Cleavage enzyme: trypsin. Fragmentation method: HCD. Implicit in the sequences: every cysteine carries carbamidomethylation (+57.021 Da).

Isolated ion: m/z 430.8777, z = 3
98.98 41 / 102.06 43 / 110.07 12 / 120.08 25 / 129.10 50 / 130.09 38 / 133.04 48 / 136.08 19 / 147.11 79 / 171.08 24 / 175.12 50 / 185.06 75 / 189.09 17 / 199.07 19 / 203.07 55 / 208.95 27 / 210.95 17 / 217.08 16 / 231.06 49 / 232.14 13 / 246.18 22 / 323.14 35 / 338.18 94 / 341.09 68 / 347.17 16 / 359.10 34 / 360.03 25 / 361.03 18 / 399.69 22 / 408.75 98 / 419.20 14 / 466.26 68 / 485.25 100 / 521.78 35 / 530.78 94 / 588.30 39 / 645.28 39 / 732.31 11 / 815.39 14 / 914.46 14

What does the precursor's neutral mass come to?
Mass (neutral) 1289.611 Da, computed as (m/z − 1.00728) × 3.

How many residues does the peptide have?
11 residues in total.

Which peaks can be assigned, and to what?
- 147.11: y1+
- 246.18: y2+
- 408.75: y7++
- 466.26: y8++
- 530.78: y9++
- 588.30: y10++
- 231.06: b2+
- 129.10: y1-H2O+
- 130.09: y1-NH3+
- 521.78: y9-H2O++
- 203.07: a2+
- 102.06: immonium E

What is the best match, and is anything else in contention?
  DDEDTREALVK: 99%

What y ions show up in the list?
y1, y2, y7, y8, y9 and y10.

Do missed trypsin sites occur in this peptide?
1 skipped, after R6.